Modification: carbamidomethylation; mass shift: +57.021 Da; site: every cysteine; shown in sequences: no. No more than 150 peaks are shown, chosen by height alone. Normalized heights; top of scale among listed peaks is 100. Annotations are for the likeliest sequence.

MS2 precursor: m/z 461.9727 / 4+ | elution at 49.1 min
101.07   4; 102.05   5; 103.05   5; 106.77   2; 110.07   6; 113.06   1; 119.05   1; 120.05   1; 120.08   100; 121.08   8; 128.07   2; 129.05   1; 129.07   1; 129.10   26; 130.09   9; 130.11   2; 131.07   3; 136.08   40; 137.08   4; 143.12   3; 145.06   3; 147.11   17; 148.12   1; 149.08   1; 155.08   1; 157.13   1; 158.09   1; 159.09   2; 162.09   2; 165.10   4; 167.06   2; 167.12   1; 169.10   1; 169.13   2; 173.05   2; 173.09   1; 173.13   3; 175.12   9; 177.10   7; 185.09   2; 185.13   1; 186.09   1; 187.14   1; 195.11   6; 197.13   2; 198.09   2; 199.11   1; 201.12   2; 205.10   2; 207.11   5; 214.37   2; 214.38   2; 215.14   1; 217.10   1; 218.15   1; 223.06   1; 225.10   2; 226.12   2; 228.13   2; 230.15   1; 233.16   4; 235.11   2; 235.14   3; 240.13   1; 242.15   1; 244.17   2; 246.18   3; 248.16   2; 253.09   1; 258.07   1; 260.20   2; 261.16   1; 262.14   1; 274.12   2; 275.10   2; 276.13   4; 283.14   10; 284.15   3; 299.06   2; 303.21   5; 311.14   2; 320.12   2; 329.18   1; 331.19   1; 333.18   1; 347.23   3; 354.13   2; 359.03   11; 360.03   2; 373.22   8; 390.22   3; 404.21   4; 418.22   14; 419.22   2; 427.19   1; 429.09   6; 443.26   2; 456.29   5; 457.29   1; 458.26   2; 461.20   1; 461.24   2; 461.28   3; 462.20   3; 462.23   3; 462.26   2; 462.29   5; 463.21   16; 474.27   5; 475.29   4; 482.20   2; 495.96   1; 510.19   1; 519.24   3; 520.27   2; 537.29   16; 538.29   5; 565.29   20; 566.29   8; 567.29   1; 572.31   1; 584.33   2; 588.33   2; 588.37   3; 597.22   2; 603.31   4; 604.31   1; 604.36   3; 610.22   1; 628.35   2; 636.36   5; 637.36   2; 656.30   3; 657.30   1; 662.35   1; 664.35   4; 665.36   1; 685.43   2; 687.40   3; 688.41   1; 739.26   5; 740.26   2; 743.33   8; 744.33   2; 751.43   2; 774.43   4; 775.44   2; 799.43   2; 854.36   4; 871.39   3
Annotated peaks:
- 147.11: y(1)
- 262.14: y(2)
- 333.18: y(3)
- 404.21: y(4)
- 519.24: y(5)
- 656.30: y(6)
- 743.33: y(7)
- 871.39: y(8)
- 418.22: b(4)
- 565.29: b(5)
- 283.14: b(5)^2
- 664.35: b(6)
- 129.10: y(1)-18
- 130.09: y(1)-17
- 854.36: y(8)-17
- 427.19: y(8)-18^2
- 390.22: a(4)
- 537.29: a(5)
- 636.36: a(6)
- 177.10: int GF-28
- 205.10: int GF
- 225.10: int SH
- 253.09: int HD
- 276.13: int FQ
- 311.14: int YF
- 101.07: immonium Q
- 110.07: immonium H
- 120.08: immonium F
- 136.08: immonium Y
- 121.08: immonium F 13C
- 130.11: y(1)-18 13C
- 137.08: immonium Y 13C
- 148.12: y(1) 13C
- 419.22: b(4) 13C
- 538.29: a(5) 13C
- 566.29: b(5) 13C
- 567.29: b(5) 13C2
- 637.36: a(6) 13C
- 657.30: y(6) 13C
- 665.36: b(6) 13C
- 744.33: y(7) 13C
Peptide matches: {"RGFGFVYFQSHDAADK": "confident"}
Modified residues: none; Error: -1.3 ppm; Matched intensity: 56%; Source protein: Heterogeneous nuclear ribonucleoprotein A0 (Hnrnpa0, Q9CX86); Residues: 139-154; Precursor neutral mass: 1843.862 Da

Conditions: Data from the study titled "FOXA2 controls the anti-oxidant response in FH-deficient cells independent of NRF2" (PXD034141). Sampled organism(s): Mus musculus. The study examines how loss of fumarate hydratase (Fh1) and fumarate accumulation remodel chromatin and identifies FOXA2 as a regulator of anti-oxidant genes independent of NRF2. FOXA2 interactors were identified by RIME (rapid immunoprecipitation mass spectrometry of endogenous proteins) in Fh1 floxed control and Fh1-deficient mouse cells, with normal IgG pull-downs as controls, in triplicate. Experimental condition: strain: Fh1-/- clone 1 cell line; material: cells; genotype: Fh1 knockout; time: 48 hours culture; extract: RIME immunoprecipitation, on-bead tryptic digest. The digesting enzyme was trypsin. Spectra from Q Exactive HF, fragmentation method HCD.